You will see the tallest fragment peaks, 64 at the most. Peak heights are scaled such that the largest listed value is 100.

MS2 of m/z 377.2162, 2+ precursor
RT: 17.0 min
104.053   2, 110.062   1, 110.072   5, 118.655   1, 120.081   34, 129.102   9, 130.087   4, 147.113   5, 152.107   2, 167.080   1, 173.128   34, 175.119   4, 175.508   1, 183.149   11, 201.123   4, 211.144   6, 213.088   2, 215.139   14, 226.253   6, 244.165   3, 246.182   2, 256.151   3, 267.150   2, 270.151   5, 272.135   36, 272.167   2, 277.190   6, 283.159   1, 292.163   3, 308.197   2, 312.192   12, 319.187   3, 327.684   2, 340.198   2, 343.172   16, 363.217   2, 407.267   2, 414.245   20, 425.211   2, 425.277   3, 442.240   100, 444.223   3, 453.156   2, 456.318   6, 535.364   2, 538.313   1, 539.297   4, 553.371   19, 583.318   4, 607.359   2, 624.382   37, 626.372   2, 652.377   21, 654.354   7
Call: LTPAHSK (30%)
Neutral mass: 752.418 Da
Peak labels: 442.240: y_4, 215.139: b_2, 312.192: b_3, 129.102: y_1-H2O, 270.151: y_5^2, 110.072: imm H, 147.113: y_1, 539.297: y_5, 130.087: y_1-NH3, 425.211: y_4-NH3

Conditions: The proteins were cleaved with trypsin. Mass spectrometer: Orbitrap Exploris 480.